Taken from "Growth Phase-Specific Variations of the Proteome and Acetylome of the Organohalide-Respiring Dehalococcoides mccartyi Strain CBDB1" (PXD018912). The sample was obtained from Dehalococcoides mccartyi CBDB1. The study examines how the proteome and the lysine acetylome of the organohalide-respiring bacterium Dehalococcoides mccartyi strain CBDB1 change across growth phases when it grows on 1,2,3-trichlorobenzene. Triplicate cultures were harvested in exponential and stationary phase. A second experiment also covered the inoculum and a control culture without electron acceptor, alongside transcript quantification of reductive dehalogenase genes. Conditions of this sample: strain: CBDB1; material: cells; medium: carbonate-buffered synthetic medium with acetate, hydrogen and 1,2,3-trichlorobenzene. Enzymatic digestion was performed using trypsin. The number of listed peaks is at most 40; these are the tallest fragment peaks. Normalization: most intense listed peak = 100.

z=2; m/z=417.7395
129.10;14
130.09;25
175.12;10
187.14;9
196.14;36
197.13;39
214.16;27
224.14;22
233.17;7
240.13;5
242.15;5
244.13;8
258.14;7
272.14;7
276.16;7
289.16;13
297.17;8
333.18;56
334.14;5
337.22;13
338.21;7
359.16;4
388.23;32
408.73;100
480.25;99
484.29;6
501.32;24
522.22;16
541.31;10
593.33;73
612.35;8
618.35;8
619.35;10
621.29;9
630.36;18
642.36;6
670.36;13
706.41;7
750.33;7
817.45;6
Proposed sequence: QIIFGEK
Est. probability: 99%
Calculated mass: 833.4647 Da
Bonds covered: 5 of 6
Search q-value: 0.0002
Protein: Chaperonin GroEL (groEL, Q3ZYW8)
Position in protein: 4-10
Neutral mass: 833.464 Da
Fragment assignments: 276.16 [y2], 333.18 [y3], 480.25 [y4], 593.33 [y5], 297.17 [y5 2+], 706.41 [y6], 242.15 [b2], 129.10 [y1-H2O], 130.09 [y1-NH3], 258.14 [y2-H2O], 224.14 [b2-H2O], 337.22 [b3-H2O], 338.21 [b3-NH3], 484.29 [b4-H2O], 541.31 [b5-H2O], 670.36 [b6-H2O], 214.16 [a2], 408.73 [precursor-H2O 2+], 334.14 [internal FGE]